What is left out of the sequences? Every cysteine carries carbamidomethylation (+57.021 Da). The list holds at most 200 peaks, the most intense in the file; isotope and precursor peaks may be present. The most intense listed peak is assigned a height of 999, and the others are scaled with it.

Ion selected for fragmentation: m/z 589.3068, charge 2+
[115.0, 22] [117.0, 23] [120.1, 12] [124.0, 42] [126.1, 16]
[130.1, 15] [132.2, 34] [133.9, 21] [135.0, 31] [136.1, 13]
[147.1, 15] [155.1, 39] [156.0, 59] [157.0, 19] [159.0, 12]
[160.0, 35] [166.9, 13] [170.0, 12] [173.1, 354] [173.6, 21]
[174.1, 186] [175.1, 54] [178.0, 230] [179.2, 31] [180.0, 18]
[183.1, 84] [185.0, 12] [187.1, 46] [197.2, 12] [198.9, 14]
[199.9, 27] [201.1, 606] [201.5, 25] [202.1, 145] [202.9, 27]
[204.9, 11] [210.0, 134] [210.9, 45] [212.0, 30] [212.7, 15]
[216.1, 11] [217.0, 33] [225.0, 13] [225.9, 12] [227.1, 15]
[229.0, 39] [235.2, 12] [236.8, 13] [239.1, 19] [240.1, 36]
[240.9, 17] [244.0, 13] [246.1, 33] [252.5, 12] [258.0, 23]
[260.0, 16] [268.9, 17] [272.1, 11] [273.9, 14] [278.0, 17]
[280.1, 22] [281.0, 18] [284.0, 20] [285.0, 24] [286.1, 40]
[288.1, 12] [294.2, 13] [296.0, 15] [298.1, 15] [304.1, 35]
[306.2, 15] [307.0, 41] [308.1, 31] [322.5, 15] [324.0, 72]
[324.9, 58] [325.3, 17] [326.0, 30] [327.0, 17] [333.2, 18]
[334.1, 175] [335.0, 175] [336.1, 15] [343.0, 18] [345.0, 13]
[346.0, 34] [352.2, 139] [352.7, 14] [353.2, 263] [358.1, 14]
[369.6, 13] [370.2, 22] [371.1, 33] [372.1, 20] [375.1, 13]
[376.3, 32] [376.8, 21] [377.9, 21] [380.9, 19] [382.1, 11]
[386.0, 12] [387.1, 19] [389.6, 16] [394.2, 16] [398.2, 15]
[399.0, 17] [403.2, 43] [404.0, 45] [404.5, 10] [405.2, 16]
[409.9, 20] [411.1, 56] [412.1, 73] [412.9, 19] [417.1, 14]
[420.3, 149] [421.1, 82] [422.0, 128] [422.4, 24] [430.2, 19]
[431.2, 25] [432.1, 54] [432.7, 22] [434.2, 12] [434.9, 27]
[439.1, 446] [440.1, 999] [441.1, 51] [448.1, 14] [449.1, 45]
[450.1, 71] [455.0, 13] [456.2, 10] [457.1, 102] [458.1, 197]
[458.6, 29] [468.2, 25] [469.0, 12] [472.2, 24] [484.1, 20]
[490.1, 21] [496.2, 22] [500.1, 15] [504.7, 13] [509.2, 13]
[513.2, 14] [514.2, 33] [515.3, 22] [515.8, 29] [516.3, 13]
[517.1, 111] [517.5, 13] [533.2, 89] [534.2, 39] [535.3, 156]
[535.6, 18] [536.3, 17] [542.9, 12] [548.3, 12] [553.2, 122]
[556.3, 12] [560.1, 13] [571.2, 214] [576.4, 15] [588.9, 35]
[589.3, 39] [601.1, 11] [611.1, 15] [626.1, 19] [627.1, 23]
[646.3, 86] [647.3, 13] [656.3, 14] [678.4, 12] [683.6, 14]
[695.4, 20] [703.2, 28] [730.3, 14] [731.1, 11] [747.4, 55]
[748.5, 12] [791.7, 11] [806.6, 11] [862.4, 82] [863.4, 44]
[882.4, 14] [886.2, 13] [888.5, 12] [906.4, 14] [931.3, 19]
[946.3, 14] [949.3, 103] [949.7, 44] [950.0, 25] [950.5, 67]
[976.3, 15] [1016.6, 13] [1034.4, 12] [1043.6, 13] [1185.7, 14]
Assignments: 246.1 y2 +AR, 420.3 y4 +SS, 533.2 y5 +L, 646.3 y6 +I, 747.4 y7 +T, 862.4 y8 +D, 949.3 y9 +S, 431.2 b4, 514.2 b5-H2O, 201.1 a2, 534.2 y5 iso1, 647.3 y6 iso1, 748.5 y7 iso1, 863.4 y8 iso1
Peptide: EVSDTILSSAR
ID confidence: firm
Modifications: none
Precursor mass error: +0.4 ppm
Share of listed intensity explained: 14%
Backbone bonds with an ion: 7 of 10
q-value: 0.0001
Stretches of unproven order: E1-V2, A10-R11

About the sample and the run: Digest: trypsin. Tandem mass spectra were obtained by HCD. Fragments were measured at unit resolution, so match them within 0.5 m/z.